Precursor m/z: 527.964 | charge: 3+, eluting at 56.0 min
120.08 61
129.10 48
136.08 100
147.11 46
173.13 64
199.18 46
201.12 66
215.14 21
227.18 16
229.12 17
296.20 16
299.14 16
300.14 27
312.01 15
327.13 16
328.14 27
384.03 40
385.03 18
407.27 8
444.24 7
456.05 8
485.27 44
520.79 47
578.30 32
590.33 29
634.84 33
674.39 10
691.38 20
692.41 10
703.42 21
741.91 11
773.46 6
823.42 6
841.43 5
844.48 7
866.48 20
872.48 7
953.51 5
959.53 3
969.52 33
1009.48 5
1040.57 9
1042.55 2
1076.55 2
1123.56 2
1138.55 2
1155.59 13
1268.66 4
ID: VTIIDAPGHRDFIK
Confidence: 99%
Modified residues: none; Calculated mass: 1580.8675 Da; Matched intensity: 61%; Observed mass: 1580.870 Da; Termini: one end was not made by the enzyme
Explained peaks:
* 120.08 = imm(F)
* 129.10 = y1-H2O
* 147.11 = y1
* 173.13 = a2
* 199.18 = int. II-CO
* 201.12 = b2
* 215.14 = int. TI
* 227.18 = int. II
* 229.12 = int. ID
* 296.20 = b3-H2O
* 407.27 = y3
* 485.27 = y8++
* 520.79 = y9++
* 578.30 = y10++
* 634.84 = y11++
* 691.38 = y12++
* 741.91 = y13++
* 872.48 = y7
* 969.52 = y8
* 1040.57 = y9
* 1155.59 = y10

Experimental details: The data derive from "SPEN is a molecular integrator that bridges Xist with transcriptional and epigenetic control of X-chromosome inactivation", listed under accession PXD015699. The sample under study is from Mus musculus. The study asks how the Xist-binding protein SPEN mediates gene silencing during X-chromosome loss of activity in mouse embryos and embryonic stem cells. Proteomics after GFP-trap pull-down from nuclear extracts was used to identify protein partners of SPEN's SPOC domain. Recorded for this sample: material: nuclear extract; extract: GFP-trap immunoprecipitate. Protein cleavage by trypsin. Fragmentation by HCD; spectra measured on Q Exactive HF-X.